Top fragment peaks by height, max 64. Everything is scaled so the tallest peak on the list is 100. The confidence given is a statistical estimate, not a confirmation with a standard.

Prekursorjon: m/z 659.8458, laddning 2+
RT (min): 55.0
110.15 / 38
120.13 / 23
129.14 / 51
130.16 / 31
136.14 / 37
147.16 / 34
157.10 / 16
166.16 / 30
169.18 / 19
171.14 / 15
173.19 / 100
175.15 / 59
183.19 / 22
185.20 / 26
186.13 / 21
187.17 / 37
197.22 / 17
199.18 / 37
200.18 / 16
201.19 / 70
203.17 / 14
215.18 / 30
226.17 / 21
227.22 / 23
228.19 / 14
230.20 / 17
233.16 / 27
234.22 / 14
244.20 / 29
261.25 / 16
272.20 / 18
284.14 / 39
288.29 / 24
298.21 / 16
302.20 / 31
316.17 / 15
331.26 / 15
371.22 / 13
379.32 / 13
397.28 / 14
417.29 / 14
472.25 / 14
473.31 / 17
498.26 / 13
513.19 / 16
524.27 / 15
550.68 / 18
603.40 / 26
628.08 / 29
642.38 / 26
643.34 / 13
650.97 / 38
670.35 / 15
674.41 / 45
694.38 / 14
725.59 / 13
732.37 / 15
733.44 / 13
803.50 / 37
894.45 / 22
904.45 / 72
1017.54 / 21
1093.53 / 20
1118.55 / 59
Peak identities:
- 175.15: y1
- 288.29: y2
- 417.29: y3
- 603.40: y5
- 674.41: y6
- 803.50: y7
- 904.45: y8
- 1017.54: y9
- 1118.55: y10
- 201.19: b2
- 302.20: b3
- 157.10: y1-18
- 183.19: b2-18
- 284.14: b3-18
- 397.28: b4-18
- 498.26: b5-18
- 173.19: a2
- 650.97: prec-18^2+
Matches:
1) TVTLTEAGEELR: 99%
Modified residues: none; Chemical formula: C55H95N15O22; Share of listed intensity explained: 41%; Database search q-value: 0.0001; Residues whose order the peaks leave open: T1-V2, G8-E9

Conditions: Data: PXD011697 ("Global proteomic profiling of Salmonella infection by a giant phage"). Recorded for this sample: organism: Salmonella enterica serovar Typhimurium; material: cells; medium: M9CA medium with glucose. The digest was prepared with trypsin. Analysis was carried out on Orbitrap Fusion Lumos. Fragment masses are of low resolution, good to about 0.5 m/z.